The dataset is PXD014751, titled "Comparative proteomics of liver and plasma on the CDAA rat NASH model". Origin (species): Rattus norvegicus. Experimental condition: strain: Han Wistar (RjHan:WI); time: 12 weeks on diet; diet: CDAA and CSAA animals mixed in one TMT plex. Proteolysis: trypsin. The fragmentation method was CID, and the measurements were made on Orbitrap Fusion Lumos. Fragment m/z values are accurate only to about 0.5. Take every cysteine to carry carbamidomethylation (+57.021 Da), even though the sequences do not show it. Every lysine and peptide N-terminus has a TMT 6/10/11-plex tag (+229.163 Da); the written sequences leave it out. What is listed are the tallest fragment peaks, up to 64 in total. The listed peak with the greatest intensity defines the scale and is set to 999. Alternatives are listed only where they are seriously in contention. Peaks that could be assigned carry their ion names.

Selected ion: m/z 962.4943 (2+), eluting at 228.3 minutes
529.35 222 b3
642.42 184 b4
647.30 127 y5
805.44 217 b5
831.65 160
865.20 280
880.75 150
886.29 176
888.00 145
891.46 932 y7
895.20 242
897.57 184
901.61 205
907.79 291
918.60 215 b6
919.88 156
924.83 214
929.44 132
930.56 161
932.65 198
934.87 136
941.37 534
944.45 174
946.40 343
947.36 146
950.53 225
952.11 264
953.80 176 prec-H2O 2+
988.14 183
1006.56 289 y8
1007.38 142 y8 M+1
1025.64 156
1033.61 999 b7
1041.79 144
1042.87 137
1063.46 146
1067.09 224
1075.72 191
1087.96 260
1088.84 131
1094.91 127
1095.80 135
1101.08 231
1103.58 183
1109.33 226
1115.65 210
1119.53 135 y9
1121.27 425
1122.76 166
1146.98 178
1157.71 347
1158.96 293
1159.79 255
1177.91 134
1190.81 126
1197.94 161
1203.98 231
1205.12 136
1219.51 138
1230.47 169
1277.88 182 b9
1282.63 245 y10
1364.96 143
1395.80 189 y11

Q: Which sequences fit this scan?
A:
1. GLELYLDLMSQPCR (99%)